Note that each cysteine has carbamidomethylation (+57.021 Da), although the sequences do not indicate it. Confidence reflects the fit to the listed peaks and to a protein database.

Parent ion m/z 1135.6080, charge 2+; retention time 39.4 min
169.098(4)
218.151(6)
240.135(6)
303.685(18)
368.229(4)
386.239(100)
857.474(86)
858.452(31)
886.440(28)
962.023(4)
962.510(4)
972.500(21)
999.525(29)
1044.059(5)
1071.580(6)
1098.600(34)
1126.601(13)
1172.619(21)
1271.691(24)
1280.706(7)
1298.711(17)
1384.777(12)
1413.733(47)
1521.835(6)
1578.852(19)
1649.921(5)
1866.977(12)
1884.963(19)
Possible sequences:
#1 IAYTATAGHLVTVDPSSSLPAAK: confident
Monoisotopic mass: 2269.1954 Da; Precursor mass error: +2.7 ppm; Matched intensity: 95%; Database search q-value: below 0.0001; Order not fixed by the main ion series: I1-Y3, T4-A7, P15-L19, P20-A21, A22-K23
Peak labels:
y4: 386.239
y9: 857.474
b14: 1413.733
b11: 1098.600
a9: 858.452
b10: 999.525
b9: 886.440
y13: 1271.691
y12: 1172.619
y10: 972.500
y16: 1578.852
b19: 1884.963
b13: 1298.711
p-H2O²⁺: 1126.601
y14: 1384.777
b19-H2O: 1866.977
b13-H2O: 1280.706
y15: 1521.835
int. PAA: 240.135
y2: 218.151
y11: 1071.580
y20²⁺: 962.023
y4-H2O: 368.229
int. PA: 169.098

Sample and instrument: The specimen is from Burkholderia sp. H5.7(2011). For digestion, trypsin was used. Instrument used: Q Exactive.